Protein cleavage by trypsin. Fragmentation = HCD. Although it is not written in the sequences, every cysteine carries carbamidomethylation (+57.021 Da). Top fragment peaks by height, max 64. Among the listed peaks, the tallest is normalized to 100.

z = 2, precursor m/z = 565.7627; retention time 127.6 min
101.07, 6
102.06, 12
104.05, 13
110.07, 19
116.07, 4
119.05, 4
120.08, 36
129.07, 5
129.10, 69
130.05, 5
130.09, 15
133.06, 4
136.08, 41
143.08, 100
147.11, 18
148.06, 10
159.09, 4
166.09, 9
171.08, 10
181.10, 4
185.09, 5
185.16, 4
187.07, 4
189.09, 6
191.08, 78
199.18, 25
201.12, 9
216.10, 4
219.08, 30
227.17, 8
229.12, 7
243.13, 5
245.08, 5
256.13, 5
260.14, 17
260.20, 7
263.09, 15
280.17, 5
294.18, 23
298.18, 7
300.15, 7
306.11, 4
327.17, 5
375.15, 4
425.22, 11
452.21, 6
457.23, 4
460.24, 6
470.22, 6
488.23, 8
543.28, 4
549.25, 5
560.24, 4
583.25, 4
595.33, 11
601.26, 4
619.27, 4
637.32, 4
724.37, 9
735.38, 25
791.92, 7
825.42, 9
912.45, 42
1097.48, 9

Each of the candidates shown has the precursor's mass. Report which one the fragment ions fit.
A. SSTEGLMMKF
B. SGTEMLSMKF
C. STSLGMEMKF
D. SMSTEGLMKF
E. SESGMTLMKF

The peptide is SMSTEGLMKF (D). Matched fragment ions of the b and y series: 3 for A, 5 for B, 4 for C, 9 for D and 3 for E.

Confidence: very high
Marked peaks:
191.08,a2
912.45,y8
120.08,F immonium
219.08,b2
294.18,y2
104.05,M immonium
102.06,E immonium
595.33,y5
425.22,y3
825.42,y7
166.09,y1
724.37,y6
300.15,internal-EGL
306.11,b3
375.15,internal-STEG